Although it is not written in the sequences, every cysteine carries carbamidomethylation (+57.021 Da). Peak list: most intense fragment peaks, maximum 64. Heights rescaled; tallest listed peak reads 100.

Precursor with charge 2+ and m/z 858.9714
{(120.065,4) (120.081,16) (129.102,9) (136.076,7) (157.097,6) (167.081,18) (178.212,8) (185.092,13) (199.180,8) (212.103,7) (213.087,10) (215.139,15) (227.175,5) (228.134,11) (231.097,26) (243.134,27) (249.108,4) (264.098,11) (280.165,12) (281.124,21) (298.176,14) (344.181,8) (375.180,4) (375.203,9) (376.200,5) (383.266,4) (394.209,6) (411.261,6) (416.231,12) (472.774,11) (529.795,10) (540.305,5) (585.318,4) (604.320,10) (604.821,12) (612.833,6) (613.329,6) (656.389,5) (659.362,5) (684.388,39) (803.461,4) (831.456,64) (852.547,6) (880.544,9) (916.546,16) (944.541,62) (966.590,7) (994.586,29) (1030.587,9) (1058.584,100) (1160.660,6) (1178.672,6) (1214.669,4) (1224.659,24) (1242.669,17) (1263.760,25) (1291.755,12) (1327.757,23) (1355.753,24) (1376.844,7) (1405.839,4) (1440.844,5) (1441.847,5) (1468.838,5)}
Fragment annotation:
y1 +T: 120.065
y2 +E: 249.108
y6: 659.362
b3 +M(ox)AR: 375.180
b5 +PL: 585.318
b6 +V: 684.388
b7 +F: 831.456
b7++: 416.231
b8 +I: 944.541
b8++: 472.774
b9 +N: 1058.584
b9++: 529.795
b11 +PS: 1242.669
b12 +I: 1355.753
b13 +I: 1468.838
y2-H2O: 231.097
y3-H2O: 344.181
b8-CH4SO: 880.544
b9-CH4SO: 994.586
b11-CH4SO: 1178.672
b11-H2O: 1224.659
b11-H2O++: 612.833
b11-NH3++: 613.329
b12-CH4SO: 1291.755
a6: 656.389
a7: 803.461
a8: 916.546
a9: 1030.587
a11: 1214.669
a12: 1327.757
a13: 1440.844
internal PS-CO: 157.097
internal PS-H2O: 167.081
internal PS: 185.092
internal II-CO: 199.180
internal NP: 212.103
internal IE-CO: 215.139
internal II: 227.175
internal IN: 228.134
internal IE: 243.134
internal PSI-H2O: 280.165
internal PSI: 298.176
internal FIN: 375.203
internal PSII: 411.261
internal PSIIE: 540.305
imm(F): 120.081
internal FIN M+1: 376.200
a13 M+1: 1441.847
Peptide: M(ox)ARPLVFINPSIIET - 0.99
PTMs: oxidation on M1
Monoisotopic mass: 1715.9280 Da
Error: +0.1 ppm
Observed mass: 1715.928 Da

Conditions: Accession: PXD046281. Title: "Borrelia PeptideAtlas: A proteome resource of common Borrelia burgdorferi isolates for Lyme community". Sample species: Borreliella burgdorferi. Recorded for this sample: run type: fraction series; strain: B31-5A4; extract: total proteome, high pH reversed-phase fractionation; fraction: fraction 11.